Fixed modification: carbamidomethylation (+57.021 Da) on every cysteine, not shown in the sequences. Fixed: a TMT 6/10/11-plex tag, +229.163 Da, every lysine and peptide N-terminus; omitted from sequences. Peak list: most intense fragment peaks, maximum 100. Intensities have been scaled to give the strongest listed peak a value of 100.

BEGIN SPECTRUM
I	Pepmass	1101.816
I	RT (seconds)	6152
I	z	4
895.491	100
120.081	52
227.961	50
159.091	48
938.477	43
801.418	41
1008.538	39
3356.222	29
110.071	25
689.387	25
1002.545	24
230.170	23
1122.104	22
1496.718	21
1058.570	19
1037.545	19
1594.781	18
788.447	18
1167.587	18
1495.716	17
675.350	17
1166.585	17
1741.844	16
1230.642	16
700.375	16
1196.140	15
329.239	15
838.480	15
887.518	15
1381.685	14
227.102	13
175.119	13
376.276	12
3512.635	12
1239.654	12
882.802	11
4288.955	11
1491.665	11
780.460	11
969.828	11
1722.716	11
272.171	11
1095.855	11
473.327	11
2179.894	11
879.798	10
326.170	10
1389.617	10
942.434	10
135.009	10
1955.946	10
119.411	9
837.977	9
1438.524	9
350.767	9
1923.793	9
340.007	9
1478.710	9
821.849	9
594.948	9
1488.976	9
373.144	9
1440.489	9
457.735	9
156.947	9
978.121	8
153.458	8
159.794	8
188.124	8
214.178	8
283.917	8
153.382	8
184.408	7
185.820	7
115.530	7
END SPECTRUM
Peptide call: VTCVVVDISKDDPEVQFSWFVDDVEVHTAQTQPR (near certain, 99%)
Modifications: only the fixed ones; Monoisotopic mass: 4403.2149 Da; Intensity explained: 60%; Bond coverage: 20 of 33; Stretches of unproven order: T2-V4, I8-K10, P13-E14, V15-Q16, F17-W19, D22-V24, A29-Q32
Fragment assignments: [(110.07, "H immonium"), (120.08, "F immonium"), (159.09, "W immonium"), (175.12, "y1+"), (227.10, "PE internal"), (230.17, "whole tag"), (272.17, "y2+"), (326.17, "PEV internal"), (329.24, "b1+"), (675.35, "SKDD internal"), (689.39, "b4+"), (700.38, "y6+"), (780.46, "b10++"), (788.45, "b5+"), (801.42, "y7+"), (837.98, "b11++"), (838.48, "b11++ 13C"), (887.52, "b6+"), (895.49, "b12++"), (938.48, "y8+"), (1002.55, "b7+"), (1008.54, "b14++"), (1037.55, "y9+"), (1122.10, "b16++"), (1166.59, "y10+"), (1167.59, "y10+ 13C"), (1230.64, "b18-NH3++"), (1495.72, "y13+"), (1496.72, "y13+ 13C"), (1594.78, "y14+"), (1741.84, "y15+")]

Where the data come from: Sample organism: Drosophila melanogaster. Proteolysis was carried out with trypsin. The spectra come from Orbitrap Fusion, and fragmentation was by HCD.